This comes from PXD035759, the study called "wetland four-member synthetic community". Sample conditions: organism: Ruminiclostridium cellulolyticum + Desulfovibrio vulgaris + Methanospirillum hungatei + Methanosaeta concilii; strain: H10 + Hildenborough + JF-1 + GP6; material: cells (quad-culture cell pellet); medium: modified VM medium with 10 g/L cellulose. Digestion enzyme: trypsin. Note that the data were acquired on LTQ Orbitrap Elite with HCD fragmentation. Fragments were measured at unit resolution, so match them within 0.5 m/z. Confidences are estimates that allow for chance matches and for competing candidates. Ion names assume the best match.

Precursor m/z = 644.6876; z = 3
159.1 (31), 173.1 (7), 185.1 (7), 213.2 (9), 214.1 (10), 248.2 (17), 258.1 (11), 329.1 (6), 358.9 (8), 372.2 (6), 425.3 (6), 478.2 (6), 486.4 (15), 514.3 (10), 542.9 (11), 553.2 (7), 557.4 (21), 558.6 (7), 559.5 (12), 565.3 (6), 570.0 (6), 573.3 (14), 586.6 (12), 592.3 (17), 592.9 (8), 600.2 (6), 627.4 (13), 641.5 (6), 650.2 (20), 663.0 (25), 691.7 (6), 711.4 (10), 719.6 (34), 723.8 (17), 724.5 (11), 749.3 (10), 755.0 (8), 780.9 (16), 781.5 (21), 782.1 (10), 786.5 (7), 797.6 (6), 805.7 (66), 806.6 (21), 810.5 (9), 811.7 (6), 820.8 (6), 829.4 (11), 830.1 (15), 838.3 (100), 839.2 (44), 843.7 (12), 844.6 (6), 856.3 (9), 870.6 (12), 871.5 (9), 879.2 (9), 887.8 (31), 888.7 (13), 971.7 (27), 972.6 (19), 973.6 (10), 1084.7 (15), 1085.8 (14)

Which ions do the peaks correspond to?
| m/z | ion |
|---|---|
| 248.2 | y_2 |
| 557.4 | y_5 |
| 870.6 | y_8 |
| 971.7 | y_9 |
| 486.4 | y_9++ |
| 1084.7 | y_10 |
| 542.9 | y_10++ |
| 650.2 | y_12++ |
| 723.8 | y_13++ |
| 780.9 | y_14++ |
| 838.3 | y_15++ |
| 887.8 | y_16++ |
| 592.3 | y_16+++ |
| 159.1 | b_2 |
| 258.1 | b_3 |
| 372.2 | b_4 |
| 972.6 | y_9 13C |

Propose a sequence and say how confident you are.
SAVNDM(ox)TLITGQKPIVTK
Confidence: firm
Runners-up: none close

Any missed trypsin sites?
Missed sites: 0.

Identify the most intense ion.
The annotation at m/z 838.3 is y_15++, which stands for the last 15 residues (NDMTLITGQKPIVTK), charge 2+.

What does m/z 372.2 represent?
The peak at m/z 372.2 is b_4: the first 4 residues (SAVN), charge 1+.